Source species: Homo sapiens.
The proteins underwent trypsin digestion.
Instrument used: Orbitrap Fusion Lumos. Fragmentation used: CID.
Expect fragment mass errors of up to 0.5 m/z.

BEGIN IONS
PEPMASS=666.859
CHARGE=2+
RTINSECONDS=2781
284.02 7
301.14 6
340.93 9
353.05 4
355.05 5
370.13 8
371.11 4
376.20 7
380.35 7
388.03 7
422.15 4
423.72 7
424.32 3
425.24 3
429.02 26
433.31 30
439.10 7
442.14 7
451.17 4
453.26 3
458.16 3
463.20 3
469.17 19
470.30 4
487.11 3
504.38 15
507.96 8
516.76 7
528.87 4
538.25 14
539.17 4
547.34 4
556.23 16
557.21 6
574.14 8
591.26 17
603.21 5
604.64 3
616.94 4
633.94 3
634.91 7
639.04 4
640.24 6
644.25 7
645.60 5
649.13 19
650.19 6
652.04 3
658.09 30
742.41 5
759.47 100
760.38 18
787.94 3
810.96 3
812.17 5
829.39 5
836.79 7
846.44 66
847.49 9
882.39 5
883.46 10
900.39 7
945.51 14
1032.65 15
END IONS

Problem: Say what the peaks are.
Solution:
376.20,y1
433.31,y2
504.38,y3
591.26,y4
759.47,y6
846.44,y7
945.51,y8
1032.65,y9
301.14,b2
388.03,b3
487.11,b4
900.39,b9
507.96,y9-H2O 2+
284.02,b2-NH3
370.13,b3-H2O
469.17,b4-H2O
556.23,b5-H2O
882.39,b9-H2O
883.46,b9-NH3
658.09,precursor-H2O 2+
760.38,y6 13C
847.49,y7 13C

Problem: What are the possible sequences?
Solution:
* WNSVSPASAGK(+229.16): confident

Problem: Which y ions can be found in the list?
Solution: y1, y2, y3, y4, y6, y7, y8 and y9.

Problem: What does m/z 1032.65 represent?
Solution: Identity of m/z 1032.65: y9 - the last 9 residues (SVSPASAGK), charge 1+.

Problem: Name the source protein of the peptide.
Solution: Protein LYRIC (MTDH, Q86UE4), residues 304 to 314.

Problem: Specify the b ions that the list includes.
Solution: b2, b3, b4 and b9.